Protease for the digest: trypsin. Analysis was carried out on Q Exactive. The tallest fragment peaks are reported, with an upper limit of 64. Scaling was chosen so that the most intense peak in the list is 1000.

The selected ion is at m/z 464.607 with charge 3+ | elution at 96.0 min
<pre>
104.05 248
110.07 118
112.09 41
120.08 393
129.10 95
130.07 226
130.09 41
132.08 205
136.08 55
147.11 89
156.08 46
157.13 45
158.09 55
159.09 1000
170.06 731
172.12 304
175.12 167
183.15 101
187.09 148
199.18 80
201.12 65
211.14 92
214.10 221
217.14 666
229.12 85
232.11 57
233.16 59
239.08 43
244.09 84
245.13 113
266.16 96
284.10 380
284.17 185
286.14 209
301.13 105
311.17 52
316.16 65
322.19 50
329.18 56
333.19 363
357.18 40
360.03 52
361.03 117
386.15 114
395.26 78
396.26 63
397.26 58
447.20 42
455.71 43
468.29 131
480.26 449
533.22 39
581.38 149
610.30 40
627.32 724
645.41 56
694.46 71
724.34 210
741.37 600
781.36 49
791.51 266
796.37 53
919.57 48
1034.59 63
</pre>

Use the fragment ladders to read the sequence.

The 3+ precursor at m/z 464.607 corresponds to a neutral mass of 1390.799 Da.

y ladder, read from the C-terminal end, beginning with water plus a proton (19.018):
y1 147.11: +128.09 = K
y2 284.17: +137.06 = H
y3 397.26: +113.09 = L/I
y4 468.29: +71.03 = A
y5 581.38: +113.09 = L/I
y6 694.46: +113.08 = L/I
y7 791.51: +97.05 = P
y ion 919.57: +128.06 = possibly Q, or A + G
y ion 1034.59: +115.02 = D
What is left from the last y ion to MH+: 357.22 = a gap that this step does not resolve

Sequence with mass gaps: {357.22}D{128.06}PLLALHK. L stands for leucine or isoleucine, which have the same mass.

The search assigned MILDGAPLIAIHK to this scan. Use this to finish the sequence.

Gap 357.22 -> MIL (357.209)
Gap 128.06 -> GA (128.059)
Whole peptide: calculated 1390.801 Da, measured 1390.799.

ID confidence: 0.99
Fragment ions: 104.05 is Imm-M | 110.07 is Imm-H | 129.10 is y1-H2O | 130.09 is y1-NH3 | 147.11 is y1 | 217.14 is a2 | 244.09 is int(DGA) | 245.13 is b2 | 266.16 is y2-H2O | 284.17 is y2 | 286.14 is int(LDG) | 322.19 is int(AIH) | 357.18 is int(LDGA) | 395.26 is int(APLI) | 396.26 is y7²⁺ | 397.26 is y3 | 468.29 is y4 | 581.38 is y5 | 645.41 is int(PLIAIH) | 694.46 is y6 | 791.51 is y7 | 919.57 is y9 | 1034.59 is y10
Further peaks fit a co-eluting peptide: WNFFGTR/2 at m/z 464.23, with 175.12 is y1 | 301.13 is b2 | 333.19 is y3 | 480.26 is y4 | 627.32 is y5 | 741.37 is y6